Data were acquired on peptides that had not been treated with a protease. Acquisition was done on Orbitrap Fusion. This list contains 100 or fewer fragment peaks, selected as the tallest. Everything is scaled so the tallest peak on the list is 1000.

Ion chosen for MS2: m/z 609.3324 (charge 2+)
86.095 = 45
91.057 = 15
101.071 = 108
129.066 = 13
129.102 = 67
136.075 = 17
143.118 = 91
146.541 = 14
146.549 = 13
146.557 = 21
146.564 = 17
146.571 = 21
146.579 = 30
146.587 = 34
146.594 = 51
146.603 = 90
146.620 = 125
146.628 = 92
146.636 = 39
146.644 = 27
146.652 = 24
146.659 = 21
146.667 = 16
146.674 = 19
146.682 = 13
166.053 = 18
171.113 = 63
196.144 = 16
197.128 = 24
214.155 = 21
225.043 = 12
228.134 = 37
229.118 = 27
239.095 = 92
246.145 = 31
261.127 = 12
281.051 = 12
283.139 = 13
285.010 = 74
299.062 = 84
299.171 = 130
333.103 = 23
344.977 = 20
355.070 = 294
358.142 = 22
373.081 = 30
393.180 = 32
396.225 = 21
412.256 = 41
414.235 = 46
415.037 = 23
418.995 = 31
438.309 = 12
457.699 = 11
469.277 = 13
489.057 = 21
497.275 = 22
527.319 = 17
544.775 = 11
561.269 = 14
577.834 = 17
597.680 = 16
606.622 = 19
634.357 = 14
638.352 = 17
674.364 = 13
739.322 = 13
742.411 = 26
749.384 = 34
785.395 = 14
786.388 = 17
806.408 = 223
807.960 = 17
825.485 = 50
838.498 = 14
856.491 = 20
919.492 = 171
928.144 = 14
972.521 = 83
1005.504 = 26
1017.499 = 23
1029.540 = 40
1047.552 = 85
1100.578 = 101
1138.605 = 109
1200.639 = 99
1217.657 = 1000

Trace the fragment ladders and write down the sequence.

The neutral mass is 1216.650 Da for the 2+ precursor at m/z 609.3324.

Start at 19.018 (water plus a proton) and follow the y series from the C-terminus:
y2 246.145: +227.127 = a gap that fits A + R, or L/I + N, or Q + V (order open)
y3 393.180: +147.035 = M(+15.99)
y5 634.357: +241.177 = a gap that fits K + L/I (order open)
y6 749.384: +115.027 = D
y7 806.408: +57.024 = G
y8 919.492: +113.084 = L/I
y9 1047.552: +128.060 = Q
Taking the last y ion from MH+ leaves 170.11 = a gap that fits A + V, or G + L/I (order open)

We read the b series from the N-terminus, starting from a proton (1.007):
b2 171.113: +170.106 = a gap that fits A + V, or G + L/I (order open)
b3 299.171: +128.058 = Q
b4 412.256: +113.085 = L/I
b5 469.277: +57.021 = G
b(n) 825.485: +356.208 = unidentified residues
b(n) 972.521: +147.036 = M(+15.99)
b(n) 1100.578: +128.057 = Q
How far from the last b ion to MH+ minus water? 99.07 = V

So far the sequence reads {170.106}QLGD{241.177}M(ox)QV, with masses in place of the unread parts. I and L are not distinguished.

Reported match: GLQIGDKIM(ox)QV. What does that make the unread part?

GL accounts for the 170.106 gap (calc. 170.106).
KI accounts for the 241.177 gap (calc. 241.179).
Its calculated mass is 1216.649 Da, and the precursor gives 1216.650.

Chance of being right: 0.99
Peak identities:
* 1217.657 = precursor
* 806.408 = y7
* 919.492 = y8
* 299.171 = b3
* 101.071 = Q immonium
* 1100.578 = b10
* 143.118 = a2
* 1047.552 = y9
* 972.521 = b9
* 171.113 = b2
* 825.485 = b8
* 414.235 = IGDK internal
* 86.095 = L/I immonium
* 412.256 = b4
* 1029.540 = y9-18
* 228.134 = y2-18
* 749.384 = y6
* 393.180 = y3
* 246.145 = y2
* 229.118 = y2-17
* 742.411 = y7-64
* 634.357 = y5
* 469.277 = b5